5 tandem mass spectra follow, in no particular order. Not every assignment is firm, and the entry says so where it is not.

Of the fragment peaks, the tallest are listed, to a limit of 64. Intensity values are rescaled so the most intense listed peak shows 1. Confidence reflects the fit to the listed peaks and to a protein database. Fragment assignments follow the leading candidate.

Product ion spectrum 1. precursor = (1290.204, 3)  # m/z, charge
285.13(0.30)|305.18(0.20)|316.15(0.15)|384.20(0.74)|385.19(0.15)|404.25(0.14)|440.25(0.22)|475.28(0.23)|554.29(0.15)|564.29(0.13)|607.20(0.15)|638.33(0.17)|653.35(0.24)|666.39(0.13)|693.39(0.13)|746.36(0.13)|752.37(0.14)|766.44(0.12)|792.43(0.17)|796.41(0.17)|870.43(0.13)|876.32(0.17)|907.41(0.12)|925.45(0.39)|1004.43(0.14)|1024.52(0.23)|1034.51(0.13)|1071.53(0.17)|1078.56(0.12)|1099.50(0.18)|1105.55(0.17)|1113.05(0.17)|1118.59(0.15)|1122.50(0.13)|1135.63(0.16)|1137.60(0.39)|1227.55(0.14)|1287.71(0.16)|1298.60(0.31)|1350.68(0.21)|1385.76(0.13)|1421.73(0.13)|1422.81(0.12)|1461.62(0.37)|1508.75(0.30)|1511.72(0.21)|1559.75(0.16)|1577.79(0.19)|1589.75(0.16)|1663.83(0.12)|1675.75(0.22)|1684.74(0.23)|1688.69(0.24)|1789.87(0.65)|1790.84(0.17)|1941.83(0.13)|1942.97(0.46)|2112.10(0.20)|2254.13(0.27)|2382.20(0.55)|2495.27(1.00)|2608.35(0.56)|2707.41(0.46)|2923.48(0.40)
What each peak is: none
Best match: none found
Precursor neutral mass: 3867.590 Da

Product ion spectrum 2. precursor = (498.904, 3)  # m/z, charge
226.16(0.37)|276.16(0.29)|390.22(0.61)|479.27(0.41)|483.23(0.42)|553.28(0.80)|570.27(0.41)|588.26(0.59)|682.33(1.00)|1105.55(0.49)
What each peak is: 226.16: b3-H2O, 390.22: y4, 483.23: b5-H2O, 553.28: y5, 570.27: b6-H2O, 588.26: b6, 682.33: y6, 1105.55: b10
Best match: GGEKESPKEYSAGR
How sure: 90%
Calculated mass: 1493.7110 Da
Protein match: Protein disulfide-isomerase (P4HB, A0A671TNP4)
Precursor neutral mass: 1493.690 Da

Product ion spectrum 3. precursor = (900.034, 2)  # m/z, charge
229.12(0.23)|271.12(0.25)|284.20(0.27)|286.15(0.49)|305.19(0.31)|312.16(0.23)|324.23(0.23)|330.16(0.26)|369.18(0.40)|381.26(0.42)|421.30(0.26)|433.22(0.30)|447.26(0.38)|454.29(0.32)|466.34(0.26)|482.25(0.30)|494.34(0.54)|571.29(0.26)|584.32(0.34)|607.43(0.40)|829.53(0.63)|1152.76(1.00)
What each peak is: 286.15: b3, 305.19: y3, 381.26: b4-H2O, 447.26: y5, 482.25: b5-H2O, 829.53: y9, 1152.76: y12
Best match: GLDLTFPLIGLIVAATGK
How sure: 90%
Calculated mass: 1798.0604 Da
Protein match: NADH-ubiquinone oxidoreductase chain 5 (ND5, A0A060VD83)
Precursor neutral mass: 1798.053 Da

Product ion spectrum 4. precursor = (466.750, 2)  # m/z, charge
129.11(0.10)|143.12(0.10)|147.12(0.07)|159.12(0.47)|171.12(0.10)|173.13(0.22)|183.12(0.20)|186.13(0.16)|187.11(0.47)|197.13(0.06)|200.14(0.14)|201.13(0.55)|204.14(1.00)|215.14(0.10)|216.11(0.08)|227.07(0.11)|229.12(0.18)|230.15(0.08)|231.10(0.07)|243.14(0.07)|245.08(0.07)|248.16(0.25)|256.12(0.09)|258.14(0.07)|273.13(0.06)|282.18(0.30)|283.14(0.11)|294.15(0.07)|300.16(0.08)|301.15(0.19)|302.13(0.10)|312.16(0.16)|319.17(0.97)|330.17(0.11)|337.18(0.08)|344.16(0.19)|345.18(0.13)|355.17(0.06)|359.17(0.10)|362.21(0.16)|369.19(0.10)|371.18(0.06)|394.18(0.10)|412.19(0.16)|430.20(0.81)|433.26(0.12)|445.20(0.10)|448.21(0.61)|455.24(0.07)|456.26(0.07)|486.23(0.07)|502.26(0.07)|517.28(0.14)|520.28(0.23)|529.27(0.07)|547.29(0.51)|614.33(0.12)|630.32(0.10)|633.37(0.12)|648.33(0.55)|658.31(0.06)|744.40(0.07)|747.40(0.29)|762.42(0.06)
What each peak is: none
Best match: no confident match
Precursor neutral mass: 931.485 Da

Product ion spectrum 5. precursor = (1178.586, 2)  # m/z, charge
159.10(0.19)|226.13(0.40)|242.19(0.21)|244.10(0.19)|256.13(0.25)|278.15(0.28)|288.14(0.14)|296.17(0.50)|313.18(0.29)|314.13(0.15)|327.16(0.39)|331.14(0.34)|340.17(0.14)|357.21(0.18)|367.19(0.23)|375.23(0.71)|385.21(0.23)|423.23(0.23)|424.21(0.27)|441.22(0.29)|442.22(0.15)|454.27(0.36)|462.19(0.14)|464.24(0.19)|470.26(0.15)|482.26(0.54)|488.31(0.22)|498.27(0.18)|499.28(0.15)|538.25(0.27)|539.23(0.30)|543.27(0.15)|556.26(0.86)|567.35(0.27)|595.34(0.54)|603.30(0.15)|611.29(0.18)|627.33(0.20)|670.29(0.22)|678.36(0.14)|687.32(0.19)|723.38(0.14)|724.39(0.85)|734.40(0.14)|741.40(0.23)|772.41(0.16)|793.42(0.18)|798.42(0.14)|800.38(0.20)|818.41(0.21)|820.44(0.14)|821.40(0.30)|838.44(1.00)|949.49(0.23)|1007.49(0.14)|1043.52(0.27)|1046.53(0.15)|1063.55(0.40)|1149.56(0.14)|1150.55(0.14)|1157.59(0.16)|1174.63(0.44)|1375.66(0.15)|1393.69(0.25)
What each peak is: none
Best match: no peptide assigned
Precursor neutral mass: 2355.157 Da

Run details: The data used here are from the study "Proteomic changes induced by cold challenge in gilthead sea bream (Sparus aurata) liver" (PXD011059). Material from Sparus aurata was analysed. Protease for the digest: trypsin. Acquisition was done on Q-Tof Ultima. Fragment masses are of low resolution, good to about 0.5 m/z.